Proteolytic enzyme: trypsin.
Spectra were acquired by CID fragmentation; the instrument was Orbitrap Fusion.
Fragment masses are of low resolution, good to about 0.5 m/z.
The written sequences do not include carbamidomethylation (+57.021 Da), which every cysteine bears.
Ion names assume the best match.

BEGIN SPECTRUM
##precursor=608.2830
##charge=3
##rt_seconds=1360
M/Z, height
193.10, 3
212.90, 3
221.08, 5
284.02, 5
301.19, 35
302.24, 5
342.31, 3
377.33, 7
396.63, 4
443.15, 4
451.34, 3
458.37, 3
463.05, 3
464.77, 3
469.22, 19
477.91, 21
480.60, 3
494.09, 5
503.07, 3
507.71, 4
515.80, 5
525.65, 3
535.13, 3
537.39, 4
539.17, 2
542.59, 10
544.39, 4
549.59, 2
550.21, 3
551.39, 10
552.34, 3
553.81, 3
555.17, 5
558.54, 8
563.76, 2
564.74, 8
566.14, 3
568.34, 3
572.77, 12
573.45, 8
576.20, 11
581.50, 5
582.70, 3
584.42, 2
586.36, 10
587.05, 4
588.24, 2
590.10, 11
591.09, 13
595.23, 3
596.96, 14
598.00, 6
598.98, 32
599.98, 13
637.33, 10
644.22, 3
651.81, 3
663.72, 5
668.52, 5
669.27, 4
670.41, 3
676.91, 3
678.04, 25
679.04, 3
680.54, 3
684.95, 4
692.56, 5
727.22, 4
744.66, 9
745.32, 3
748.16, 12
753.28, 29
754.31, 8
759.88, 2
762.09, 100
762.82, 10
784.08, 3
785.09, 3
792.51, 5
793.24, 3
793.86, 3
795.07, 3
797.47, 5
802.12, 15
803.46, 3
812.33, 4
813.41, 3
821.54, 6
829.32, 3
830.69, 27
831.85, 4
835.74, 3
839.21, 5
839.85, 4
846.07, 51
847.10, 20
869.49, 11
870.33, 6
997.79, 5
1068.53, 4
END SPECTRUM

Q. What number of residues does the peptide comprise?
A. Peptide length = 17 residues.

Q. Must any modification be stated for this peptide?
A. None.

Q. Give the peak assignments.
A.
ion	m/z
a2	193.10
b2	221.08
y3	301.19
y5	469.22
b5	550.21
y11²⁺	572.77
y12²⁺	637.33
b12²⁺	678.04
y14²⁺	744.66
b14-NH3²⁺ or b14-H2O²⁺	753.28
b14²⁺	762.09
y15²⁺	802.12
y16²⁺	830.69
b16²⁺	846.07

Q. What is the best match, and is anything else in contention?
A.
1. YGNSQENSTHVHPAPAN, 99%

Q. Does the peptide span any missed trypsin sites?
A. No.